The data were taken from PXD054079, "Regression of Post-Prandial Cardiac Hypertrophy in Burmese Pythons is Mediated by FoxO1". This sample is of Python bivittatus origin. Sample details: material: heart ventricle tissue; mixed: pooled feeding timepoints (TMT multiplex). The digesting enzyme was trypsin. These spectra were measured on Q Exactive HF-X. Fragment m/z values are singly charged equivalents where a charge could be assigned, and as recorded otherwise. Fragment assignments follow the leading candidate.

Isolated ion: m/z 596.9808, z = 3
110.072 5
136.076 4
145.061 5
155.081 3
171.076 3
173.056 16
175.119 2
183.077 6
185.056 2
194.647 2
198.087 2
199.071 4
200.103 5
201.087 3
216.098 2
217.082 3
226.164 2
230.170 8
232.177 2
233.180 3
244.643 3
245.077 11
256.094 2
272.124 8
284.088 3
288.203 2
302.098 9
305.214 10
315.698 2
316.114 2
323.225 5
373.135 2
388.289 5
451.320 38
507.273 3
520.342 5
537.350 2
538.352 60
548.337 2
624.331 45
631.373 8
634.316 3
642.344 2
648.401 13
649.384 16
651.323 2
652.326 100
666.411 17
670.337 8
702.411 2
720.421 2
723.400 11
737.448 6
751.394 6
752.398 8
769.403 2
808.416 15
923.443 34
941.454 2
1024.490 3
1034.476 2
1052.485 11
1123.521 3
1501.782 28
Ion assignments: none made
Proposed peptide: unidentified